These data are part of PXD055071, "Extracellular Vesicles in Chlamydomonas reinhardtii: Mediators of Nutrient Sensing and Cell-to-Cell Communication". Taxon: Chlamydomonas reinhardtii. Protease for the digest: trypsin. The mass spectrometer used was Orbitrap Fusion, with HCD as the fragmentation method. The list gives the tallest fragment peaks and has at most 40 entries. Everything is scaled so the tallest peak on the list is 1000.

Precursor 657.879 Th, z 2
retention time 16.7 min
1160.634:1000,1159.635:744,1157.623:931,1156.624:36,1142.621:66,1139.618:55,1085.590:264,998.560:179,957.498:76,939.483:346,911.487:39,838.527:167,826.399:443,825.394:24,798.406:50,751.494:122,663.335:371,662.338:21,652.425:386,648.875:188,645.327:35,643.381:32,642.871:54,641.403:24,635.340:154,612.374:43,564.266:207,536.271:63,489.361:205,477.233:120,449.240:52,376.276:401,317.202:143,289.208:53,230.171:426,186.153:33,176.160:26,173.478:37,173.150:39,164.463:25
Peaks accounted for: y1 +K[TMT6plex] = 376.276, y2 +I = 489.361, y3 +Y = 652.425, y4 +V = 751.494, y5 +S = 838.527, y6 +C[Carbamidomethyl] = 998.560, b1 +[TMT6plex]-S = 317.202, b2 +C[Carbamidomethyl] = 477.233, b3 +S = 564.266, b4 +V = 663.335, b5 +Y = 826.399, b6 +I = 939.483, b4-H2O = 645.327, a1 = 289.208, a2 = 449.240, a3 = 536.271, a4 = 635.340, a5 = 798.406, a6 = 911.487, p-H2O^2 = 648.875, tag ion = 230.171
Matches: {"[TMT6plex]-SC[Carbamidomethyl]SVYIK[TMT6plex]": "near certain, 99%"}
Modified residues: a TMT 6/10/11-plex tag on the N-terminus, carbamidomethylation on C2 and a TMT 6/10/11-plex tag on K7; Calculated monoisotopic mass: 1313.7419 Da; Intensity explained: 54%; Backbone bonds with an ion: 6 of 6; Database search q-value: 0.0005; Stretches of unproven order: none